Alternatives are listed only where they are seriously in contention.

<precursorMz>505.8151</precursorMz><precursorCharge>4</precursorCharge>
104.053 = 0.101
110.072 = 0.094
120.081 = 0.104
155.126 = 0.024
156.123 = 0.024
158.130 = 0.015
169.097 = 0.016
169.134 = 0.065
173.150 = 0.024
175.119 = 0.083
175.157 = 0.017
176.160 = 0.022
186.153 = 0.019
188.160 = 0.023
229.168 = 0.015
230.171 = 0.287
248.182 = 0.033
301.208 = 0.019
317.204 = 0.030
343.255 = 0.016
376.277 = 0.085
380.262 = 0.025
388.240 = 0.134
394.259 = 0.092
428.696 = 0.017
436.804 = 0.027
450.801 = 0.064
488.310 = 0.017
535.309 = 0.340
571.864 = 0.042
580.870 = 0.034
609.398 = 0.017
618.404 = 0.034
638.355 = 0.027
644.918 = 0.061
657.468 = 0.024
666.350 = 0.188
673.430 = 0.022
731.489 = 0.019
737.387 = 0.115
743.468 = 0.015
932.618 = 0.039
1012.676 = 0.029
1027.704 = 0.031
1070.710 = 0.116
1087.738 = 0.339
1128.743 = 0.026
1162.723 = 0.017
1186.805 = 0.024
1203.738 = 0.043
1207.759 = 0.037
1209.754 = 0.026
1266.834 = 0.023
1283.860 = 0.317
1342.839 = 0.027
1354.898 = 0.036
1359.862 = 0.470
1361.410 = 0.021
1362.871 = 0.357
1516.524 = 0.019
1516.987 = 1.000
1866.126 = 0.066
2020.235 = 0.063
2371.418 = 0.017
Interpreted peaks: 175.119 is y1, 1087.738 is y5, 1186.805 is y6, 1283.860 is y7, 1354.898 is y8, 743.468 is y9^2+, 317.204 is b1, 388.240 is b2, 535.309 is b3, 666.350 is b4, 737.387 is b5, 1070.710 is y5-NH3, 1266.834 is y7-NH3, 638.355 is a4, 2020.235 is prec, 104.053 is imm. M, 120.081 is imm. F, 230.171 is intact tag
Best hit: [TMT6plex]-SAFMAPVPTK[TMT6plex]K[TMT6plex]R
Conf.: confident
Alternatives: nothing close
Elemental formula: C84[13C]12H161N20[15N]3O21S; Theoretical neutral mass: 2019.2272 Da; Intensity explained: 42%; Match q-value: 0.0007; Source protein: Retinoic acid-induced protein 1 (RAI1, Q7Z5J4)

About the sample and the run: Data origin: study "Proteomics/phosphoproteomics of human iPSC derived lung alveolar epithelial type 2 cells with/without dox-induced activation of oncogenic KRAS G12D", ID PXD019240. The sample derives from Homo sapiens. The peptides come from proteins digested with trypsin. Recorded on Q Exactive HF-X. Fragment peaks have been charge-reduced to 1+ wherever their charge could be determined.